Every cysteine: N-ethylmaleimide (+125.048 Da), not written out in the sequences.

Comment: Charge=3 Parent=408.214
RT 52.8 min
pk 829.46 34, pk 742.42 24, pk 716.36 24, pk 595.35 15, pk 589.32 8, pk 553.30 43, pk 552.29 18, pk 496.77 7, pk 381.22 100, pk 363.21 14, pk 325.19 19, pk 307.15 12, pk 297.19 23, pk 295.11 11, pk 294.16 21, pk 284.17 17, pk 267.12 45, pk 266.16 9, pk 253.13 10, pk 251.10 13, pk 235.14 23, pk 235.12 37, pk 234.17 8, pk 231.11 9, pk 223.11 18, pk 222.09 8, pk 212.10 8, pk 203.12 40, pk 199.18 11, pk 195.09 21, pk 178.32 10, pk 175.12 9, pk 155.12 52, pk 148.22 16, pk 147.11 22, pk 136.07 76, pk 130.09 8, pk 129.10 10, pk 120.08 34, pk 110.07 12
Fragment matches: imm H = 110.07 | imm F = 120.08 | y1-18 = 129.10 | y1-17 = 130.09 | imm Y = 136.07 | y1 = 147.11 | a2 = 203.12 | int(YS-28) = 223.11 | b2 = 231.11 | int(PH) = 235.12 | int(YS) = 251.10 | y2-18 = 266.16 | int(MY-28) = 267.12 | y2 = 284.17 | int(MY) = 295.11 | y3-18 = 363.21 | y3 = 381.22 | y8^2 = 496.77 | y5 = 595.35 | y6 = 742.42 | y7 = 829.46
Best match: VMYSFTIPHK (very strong)
Calculated mass: 1221.6216 Da | Stretches of unproven order: V1-M2, T6-I7

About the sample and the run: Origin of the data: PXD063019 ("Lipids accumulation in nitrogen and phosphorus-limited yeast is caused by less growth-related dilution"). The study covers Yarrowia lipolytica and Rhodotorula toruloides. Cleaved with trypsin. Fragmentation technique: HCD.